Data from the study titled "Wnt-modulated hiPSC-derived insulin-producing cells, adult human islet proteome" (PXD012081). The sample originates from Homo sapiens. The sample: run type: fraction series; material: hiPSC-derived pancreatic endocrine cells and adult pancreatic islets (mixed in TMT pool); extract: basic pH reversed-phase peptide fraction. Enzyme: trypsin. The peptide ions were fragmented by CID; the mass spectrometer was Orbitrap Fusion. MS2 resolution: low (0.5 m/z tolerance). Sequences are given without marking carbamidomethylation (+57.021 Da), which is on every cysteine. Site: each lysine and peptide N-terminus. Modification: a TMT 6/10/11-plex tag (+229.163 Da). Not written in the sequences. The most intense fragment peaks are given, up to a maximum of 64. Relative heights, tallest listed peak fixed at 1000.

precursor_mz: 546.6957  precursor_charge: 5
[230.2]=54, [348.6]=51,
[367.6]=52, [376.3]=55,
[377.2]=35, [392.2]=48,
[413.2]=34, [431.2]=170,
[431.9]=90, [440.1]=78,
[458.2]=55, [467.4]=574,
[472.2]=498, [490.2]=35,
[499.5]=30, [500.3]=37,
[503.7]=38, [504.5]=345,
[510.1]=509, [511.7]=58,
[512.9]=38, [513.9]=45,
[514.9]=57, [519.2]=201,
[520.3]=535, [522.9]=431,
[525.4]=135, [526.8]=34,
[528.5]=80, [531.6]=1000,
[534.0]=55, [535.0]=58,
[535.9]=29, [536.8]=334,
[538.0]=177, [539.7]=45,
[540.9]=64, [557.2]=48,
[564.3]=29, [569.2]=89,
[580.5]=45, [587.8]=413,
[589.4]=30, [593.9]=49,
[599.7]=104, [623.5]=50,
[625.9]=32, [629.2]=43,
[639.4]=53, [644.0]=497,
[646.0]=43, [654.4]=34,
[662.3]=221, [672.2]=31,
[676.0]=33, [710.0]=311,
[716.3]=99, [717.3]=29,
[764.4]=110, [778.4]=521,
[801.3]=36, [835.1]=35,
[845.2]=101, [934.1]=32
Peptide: VEEEEERCQHLQAEKK
Certainty: high
Other possibilities: n/a
Monoisotopic mass: 2728.4423 Da | Precursor error: -0.1 ppm | Matched intensity: 28% | Bonds covered: 8 of 15 | Protein match: Myosin-9 (MYH9, P35579) | Residues: 924-939 | Neutral mass: 2728.442 Da
Ion assignments: 467.4 = y4++; 778.4 = b10++; 587.8 = y6++; 710.0 = b9++; 519.2 = b10+++; 599.7 = b12+++; 845.2 = b5; 716.3 = b4; 431.9 = y3++; 569.2 = b3-H2O; 376.3 = y1; 458.2 = b2; 717.3 = b4 M+1